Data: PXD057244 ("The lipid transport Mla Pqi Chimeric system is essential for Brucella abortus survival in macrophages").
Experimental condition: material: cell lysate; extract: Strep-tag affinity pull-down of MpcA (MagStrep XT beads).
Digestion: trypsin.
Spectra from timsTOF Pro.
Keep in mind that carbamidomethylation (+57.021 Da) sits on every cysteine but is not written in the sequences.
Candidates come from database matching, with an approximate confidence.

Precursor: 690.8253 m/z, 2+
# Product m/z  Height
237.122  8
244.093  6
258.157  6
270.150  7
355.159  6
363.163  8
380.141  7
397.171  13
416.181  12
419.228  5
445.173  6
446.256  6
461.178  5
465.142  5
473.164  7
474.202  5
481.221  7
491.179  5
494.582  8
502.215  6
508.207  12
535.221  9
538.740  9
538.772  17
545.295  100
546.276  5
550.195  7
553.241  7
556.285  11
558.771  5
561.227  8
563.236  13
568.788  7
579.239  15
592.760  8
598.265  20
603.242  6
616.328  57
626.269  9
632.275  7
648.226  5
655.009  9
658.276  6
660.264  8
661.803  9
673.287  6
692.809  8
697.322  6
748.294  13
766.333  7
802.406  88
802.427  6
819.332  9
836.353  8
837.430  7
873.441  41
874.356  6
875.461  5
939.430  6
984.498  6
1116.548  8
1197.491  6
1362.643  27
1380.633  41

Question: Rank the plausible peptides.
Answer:
1. YTDQAWAPATEK [very high]

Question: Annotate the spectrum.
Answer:
y5	545.295
y7	802.406
y6	616.328
y8	873.441
precursor	1380.633
b5	579.239
b6-NH3	748.294
b4	508.207
b7-NH3	819.332
b7	836.353
a2	237.122
y10	1116.548
b5-H2O	561.227
b3	380.141
y9-NH3	984.498
DQ internal	244.093
b4-NH3	491.179
y10++	558.771